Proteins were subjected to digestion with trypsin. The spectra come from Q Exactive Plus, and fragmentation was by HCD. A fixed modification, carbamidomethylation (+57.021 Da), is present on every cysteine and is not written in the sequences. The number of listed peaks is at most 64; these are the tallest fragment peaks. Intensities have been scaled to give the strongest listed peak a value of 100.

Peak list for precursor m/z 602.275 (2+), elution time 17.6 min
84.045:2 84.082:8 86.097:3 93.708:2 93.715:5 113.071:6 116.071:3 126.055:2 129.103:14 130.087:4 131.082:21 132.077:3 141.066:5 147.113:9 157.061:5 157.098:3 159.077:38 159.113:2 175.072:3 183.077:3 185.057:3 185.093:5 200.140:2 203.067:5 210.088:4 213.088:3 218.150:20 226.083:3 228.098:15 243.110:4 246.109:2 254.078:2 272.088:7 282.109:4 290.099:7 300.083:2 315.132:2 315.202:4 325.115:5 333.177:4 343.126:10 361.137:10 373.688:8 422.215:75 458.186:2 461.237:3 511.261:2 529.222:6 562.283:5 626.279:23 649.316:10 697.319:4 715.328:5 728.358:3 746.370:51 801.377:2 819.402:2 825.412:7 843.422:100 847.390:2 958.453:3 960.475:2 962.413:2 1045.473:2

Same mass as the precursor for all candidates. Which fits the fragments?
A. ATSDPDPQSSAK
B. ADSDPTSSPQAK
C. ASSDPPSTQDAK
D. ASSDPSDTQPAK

ASSDPPSTQDAK, option C. The matched b and y ions number 2 for A, 2 for B, 16 for C and 13 for D.

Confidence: 99%
Fragment matches:
imm Q-NH3	84.045
imm K-NH3	84.082
y1-H2O	129.103
y1-NH3	130.087
a2	131.082
b2-H2O	141.066
y1	147.113
internal SS-H2O	157.061
internal PS-CO	157.098
b2	159.077
internal SS	175.072
internal SD-H2O	185.057
internal PS	185.093
y2-H2O	200.140
internal SD	203.067
internal DP	213.088
y2	218.150
b3-H2O	228.098
b3	246.109
internal SSD-H2O	272.088
internal SSD	290.099
internal QDA	315.132
y3	333.177
b4-H2O	343.126
b4	361.137
y7²⁺	373.688
y8²⁺	422.215
b5	458.186
y4	461.237
internal PSTQD	529.222
y5	562.283
internal PPSTQD	626.279
y6	649.316
y7-H2O	728.358
y7	746.370
y8-H2O	825.412
y8	843.422
y9	958.453
y10	1045.473